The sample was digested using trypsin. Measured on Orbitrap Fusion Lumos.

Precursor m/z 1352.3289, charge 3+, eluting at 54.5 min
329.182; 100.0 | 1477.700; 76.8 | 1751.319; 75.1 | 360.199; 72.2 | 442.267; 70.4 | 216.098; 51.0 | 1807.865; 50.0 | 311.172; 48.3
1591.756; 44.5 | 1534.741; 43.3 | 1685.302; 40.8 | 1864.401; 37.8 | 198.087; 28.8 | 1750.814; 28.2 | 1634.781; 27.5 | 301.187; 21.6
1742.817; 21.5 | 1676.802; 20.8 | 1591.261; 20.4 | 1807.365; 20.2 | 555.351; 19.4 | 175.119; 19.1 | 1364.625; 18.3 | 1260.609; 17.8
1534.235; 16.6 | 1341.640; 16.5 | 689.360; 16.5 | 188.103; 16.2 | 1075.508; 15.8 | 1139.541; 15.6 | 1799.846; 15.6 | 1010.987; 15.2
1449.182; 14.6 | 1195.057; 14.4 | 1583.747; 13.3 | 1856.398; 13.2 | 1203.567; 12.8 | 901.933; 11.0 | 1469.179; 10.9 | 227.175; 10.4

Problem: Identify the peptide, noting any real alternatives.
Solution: NTIIIMTSNLGSQYIQQEFANLTEENRQETIDNAR [very high, 99%]

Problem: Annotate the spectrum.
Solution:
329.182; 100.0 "b_3" | 1477.700; 76.8 "y_25(2+)" | 1751.319; 75.1 "y_30(2+) 13C" | 360.199; 72.2 "y_3" | 442.267; 70.4 "b_4" | 216.098; 51.0 "b_2" | 1807.865; 50.0 "y_31(2+) 13C" | 311.172; 48.3 "b_3-H2O"
1591.756; 44.5 "y_27(2+) 13C" | 1534.741; 43.3 "y_26(2+) 13C" | 1685.302; 40.8 "y_29(2+)" | 1864.401; 37.8 "?" | 198.087; 28.8 "b_2-H2O" | 1750.814; 28.2 "y_30(2+)" | 1634.781; 27.5 "y_28(2+)" | 301.187; 21.6 "a_3"
1742.817; 21.5 "?" | 1676.802; 20.8 "y_29-NH3(2+)" | 1591.261; 20.4 "y_27(2+)" | 1807.365; 20.2 "y_31(2+)" | 555.351; 19.4 "b_5" | 175.119; 19.1 "y_1" | 1364.625; 18.3 "?" | 1260.609; 17.8 "?"
1534.235; 16.6 "y_26(2+)" | 1341.640; 16.5 "y_22(2+)" | 689.360; 16.5 "y_6" | 188.103; 16.2 "a_2" | 1075.508; 15.8 "y_18(2+)" | 1139.541; 15.6 "y_19(2+)" | 1799.846; 15.6 "?" | 1010.987; 15.2 "y_17(2+)"
1449.182; 14.6 "y_24(2+)" | 1195.057; 14.4 "y_20-NH3(2+)" | 1583.747; 13.3 "?" | 1856.398; 13.2 "?" | 1203.567; 12.8 "y_20(2+)" | 901.933; 11.0 "y_15(2+)" | 1469.179; 10.9 "y_25-NH3(2+)" | 227.175; 10.4 "internal-II"

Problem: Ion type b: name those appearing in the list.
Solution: b2, b3, b4 and b5.